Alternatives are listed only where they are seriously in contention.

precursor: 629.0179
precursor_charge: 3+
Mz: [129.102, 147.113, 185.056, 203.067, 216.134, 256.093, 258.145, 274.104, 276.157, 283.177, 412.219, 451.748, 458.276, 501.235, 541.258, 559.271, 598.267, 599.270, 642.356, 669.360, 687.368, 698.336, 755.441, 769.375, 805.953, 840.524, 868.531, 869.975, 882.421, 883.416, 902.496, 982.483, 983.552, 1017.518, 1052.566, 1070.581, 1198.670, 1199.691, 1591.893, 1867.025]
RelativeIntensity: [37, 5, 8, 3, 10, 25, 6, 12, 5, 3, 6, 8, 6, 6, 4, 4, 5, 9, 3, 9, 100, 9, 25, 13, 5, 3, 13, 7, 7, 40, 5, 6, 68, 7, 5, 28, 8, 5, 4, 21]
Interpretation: STIRPSLLDSKPGKEEK
Confidence in the match: 0.99
Mods: none
Elemental formula: C81H141N23O28
Intensity explained: 69%
Bond coverage: 9 of 16
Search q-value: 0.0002
Observed mass: 1884.032 Da
Peak annotations: {"687.37": "y6", "983.55": "b9", "129.10": "y1-H2O", "1070.58": "b10", "755.44": "b7", "868.53": "b8", "216.13": "int(SK)", "669.36": "y6-H2O", "451.75": "y8++", "1198.67": "b11", "185.06": "int(DS-H2O)", "1017.52": "y9", "869.98": "b16++", "412.22": "int(PGKE)", "258.15": "y2-H2O", "458.28": "b4", "902.50": "y8", "147.11": "y1", "1052.57": "b10-H2O", "276.16": "y2", "1591.89": "b15-H2O", "541.26": "int(PGKEE)", "203.07": "int(DS)", "283.18": "int(KPG)", "642.36": "b6"}

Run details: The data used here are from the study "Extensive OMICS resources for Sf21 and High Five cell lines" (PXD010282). Species in the dataset: Spodoptera frugiperda and Trichoplusia ni. The peptides come from proteins digested with trypsin. Fragment peaks have been charge-reduced to 1+ wherever their charge could be determined.